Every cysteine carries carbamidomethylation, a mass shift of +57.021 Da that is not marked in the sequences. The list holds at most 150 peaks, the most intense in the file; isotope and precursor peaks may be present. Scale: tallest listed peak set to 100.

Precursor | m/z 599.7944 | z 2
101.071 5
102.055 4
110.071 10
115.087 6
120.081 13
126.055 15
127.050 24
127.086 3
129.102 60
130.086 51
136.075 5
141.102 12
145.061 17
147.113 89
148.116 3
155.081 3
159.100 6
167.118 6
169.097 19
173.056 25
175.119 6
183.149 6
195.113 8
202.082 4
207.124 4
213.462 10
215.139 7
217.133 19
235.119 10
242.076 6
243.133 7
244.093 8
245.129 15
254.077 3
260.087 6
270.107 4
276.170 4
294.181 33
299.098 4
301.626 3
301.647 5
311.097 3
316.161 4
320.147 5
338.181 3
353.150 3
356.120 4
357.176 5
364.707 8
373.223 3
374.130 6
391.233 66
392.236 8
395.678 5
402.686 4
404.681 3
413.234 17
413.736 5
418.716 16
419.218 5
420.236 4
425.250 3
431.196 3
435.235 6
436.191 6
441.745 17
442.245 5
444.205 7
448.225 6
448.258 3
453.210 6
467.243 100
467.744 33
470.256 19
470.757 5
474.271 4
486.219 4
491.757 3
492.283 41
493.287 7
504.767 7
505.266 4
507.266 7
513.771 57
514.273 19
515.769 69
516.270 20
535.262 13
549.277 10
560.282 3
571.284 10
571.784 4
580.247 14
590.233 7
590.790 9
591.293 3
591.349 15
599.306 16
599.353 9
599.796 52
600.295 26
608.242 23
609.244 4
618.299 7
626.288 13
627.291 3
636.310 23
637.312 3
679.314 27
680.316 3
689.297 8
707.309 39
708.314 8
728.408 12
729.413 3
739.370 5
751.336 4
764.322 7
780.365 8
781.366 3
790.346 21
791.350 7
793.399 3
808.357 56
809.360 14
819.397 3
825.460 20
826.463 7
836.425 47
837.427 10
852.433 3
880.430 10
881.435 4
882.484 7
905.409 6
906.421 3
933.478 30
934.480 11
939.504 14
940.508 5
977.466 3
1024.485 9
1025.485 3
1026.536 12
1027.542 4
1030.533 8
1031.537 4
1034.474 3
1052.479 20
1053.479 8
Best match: GDSGGPHVTPFK - almost certain
Calculated monoisotopic mass: 1197.5778 Da; Precursor error: -3.0 ppm; Matched intensity: 62%; Backbone bonds with an ion: 11 of 11; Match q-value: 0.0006; Protein: coagulation factor Xa (f10.L, Q6PAG2); Protein positions: 408-419; Precursor neutral mass: 1197.574 Da
Peak labels: y1 147.11, y2 294.18, y3 391.23, y4 492.28, y5 591.35, y6 728.41, y6++ 364.71, y7 825.46, y7++ 413.23, y8 882.48, y8++ 441.75, y9 939.50, y9++ 470.26, y10 1026.54, y10++ 513.77, y11++ 571.28, b2 173.06, b3 260.09, b5 374.13, b7 608.24, b8 707.31, b9 808.36, b9++ 404.68, b10 905.41, b10++ 453.21, b11 1052.48, y1-H2O 129.10, y1-NH3 130.09, y2-H2O 276.17, y3-H2O 373.22, y4-H2O 474.27, y10-H2O++ 504.77, b3-H2O 242.08, b4-H2O 299.10, b5-H2O 356.12, b7-H2O 590.23, b8-H2O 689.30, b9-H2O 790.35, b9-H2O++ 395.68, b10-H2O++ 444.21, b11-H2O 1034.47, a2 145.06, a7 580.25, a8 679.31, a9 780.37, a11 1024.49, parent-H2O++ 590.79, parent++ 599.80, GP-CO internal 127.09, GP internal 155.08, SGG internal 202.08, PH-CO internal 207.12, PF-CO internal 217.13, PH internal 235.12, PF internal 245.13, HVT internal 338.18, PHVT internal 435.24, immonium H 110.07, immonium F 120.08, y1 M+1 148.12, y3 M+1 392.24, y7++ M+1 413.74, y8++ M+1 442.25, y9++ M+1 470.76, y4 M+1 493.29, y10-H2O++ M+1 505.27, y10++ M+1 514.27, y11++ M+1 571.78, parent-H2O++ M+1 591.29, parent++ M+1 600.30, b7 M+1 609.24, a8 M+1 680.32, b8 M+1 708.31, y6 M+1 729.41, a9 M+1 781.37, b9-H2O M+1 791.35, b9 M+1 809.36, y7 M+1 826.46, y9 M+1 940.51, a11 M+1 1025.49, y10 M+1 1027.54, b11 M+1 1053.48

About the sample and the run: The sample analysed here came from Xenopus laevis. The sample: material: calvaria bone (frontoparietal); time: stage NF60 (metamorphic tadpole). Enzyme used for proteolysis: trypsin. These are HCD spectra acquired on Q Exactive HF-X.